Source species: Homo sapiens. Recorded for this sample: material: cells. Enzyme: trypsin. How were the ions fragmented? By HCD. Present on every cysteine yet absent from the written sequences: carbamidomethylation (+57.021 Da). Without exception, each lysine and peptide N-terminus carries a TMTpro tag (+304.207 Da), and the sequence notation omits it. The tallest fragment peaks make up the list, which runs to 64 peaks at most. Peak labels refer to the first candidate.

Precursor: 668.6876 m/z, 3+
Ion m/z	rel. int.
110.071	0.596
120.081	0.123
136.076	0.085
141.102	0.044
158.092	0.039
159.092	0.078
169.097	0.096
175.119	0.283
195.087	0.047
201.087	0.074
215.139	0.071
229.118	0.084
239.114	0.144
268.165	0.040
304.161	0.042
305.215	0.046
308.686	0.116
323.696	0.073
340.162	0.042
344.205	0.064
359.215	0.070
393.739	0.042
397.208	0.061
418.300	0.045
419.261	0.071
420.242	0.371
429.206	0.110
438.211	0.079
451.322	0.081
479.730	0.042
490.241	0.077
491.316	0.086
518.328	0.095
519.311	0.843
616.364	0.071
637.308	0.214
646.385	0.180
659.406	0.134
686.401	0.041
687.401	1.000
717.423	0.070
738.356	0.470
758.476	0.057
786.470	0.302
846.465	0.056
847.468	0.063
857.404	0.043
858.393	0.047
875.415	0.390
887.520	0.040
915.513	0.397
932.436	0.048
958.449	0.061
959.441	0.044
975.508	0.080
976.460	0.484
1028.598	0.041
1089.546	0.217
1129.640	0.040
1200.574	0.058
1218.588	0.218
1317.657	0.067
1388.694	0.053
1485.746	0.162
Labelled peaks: b4 (687.40); b2 (519.31); imm. H (110.07); y7 (976.46); y5 (738.36); b6 (915.51); y6 (875.42); b1 (420.24); b5 (786.47); y1 (175.12); y9 (1218.59); y8 (1089.55); y4 (637.31); y12 (1485.75); int(TH) (239.11); a4 (659.41); imm. F (120.08); y6-H2O(2+) (429.21); int(PA) (169.10); a2 (491.32); int(VE) (229.12); y6(2+) (438.21); imm. W (159.09); y3 (490.24); b3 (616.36); int(IT) (215.14); y10 (1317.66); int(PAVE) (397.21); y7-H2O (958.45); y9-H2O (1200.57); a5 (758.48); y11 (1388.69); y6-NH3 (858.39); whole tag (305.22); int(PA-CO) (141.10); y7-NH3 (959.44); y6-H2O (857.40); y2 (304.16); y7-H2O(2+) (479.73); int(THT) (340.16); b7 (1028.60); int(VPA) (268.17); a6 (887.52); b8 (1129.64); y1-NH3 (158.09)
Assignment: DVPAVEITHTFWER
Estimated confidence: 99%
Modified residues: only the fixed ones | Formula: C86[13C]7H139N21[15N]2O26 | Calculated monoisotopic mass: 2003.0437 Da | Error: -1.4 ppm | Matched intensity: 85% | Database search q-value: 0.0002 | Protein: Amine oxidase [flavin-containing] A (MAOA, P21397) | Species: Homo sapiens | Order not shown by the fragments: none